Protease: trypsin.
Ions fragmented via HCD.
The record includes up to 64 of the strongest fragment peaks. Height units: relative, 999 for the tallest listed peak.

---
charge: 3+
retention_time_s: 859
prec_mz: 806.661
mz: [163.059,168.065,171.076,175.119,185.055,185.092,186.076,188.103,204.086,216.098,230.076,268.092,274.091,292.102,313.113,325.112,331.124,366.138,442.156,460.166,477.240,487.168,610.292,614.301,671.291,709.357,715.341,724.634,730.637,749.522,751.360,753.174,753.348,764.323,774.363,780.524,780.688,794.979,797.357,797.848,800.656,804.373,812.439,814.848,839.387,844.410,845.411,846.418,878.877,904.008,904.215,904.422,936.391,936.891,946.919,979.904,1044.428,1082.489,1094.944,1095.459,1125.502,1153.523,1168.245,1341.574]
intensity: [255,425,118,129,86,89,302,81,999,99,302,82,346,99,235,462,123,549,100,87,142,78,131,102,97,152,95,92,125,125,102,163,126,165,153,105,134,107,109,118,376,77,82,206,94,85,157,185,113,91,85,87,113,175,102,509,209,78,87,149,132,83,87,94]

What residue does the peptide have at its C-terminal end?
R, that is, arginine.

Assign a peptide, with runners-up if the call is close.
DNTESDQTADTDASESHHSTNR
Certainty: secure, 99%

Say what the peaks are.
175.119 is y(1) | 477.240 is y(4) | 614.301 is y(5) | 751.360 is y(6) | 1125.502 is y(10) | 1341.574 is y(12) | 671.291 is y(12)(2+) | 764.323 is y(14)(2+) | 814.848 is y(15)(2+) | 878.877 is y(16)(2+) | 936.391 is y(17)(2+) | 979.904 is y(18)(2+) | 1044.428 is y(19)(2+) | 1094.944 is y(20)(2+) | 230.076 is b(2) | 331.124 is b(3) | 460.166 is b(4) | 313.113 is b(3)-H2O | 442.156 is b(4)-H2O | 800.656 is p-H2O(3+) | 936.891 is y(17)(2+) 13C

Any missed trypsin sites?
Zero missed sites.

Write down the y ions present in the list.
y1, y4, y5, y6, y10, y12, y14, y15, y16, y17, y18, y19 and y20.

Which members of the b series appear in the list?
b2, b3 and b4.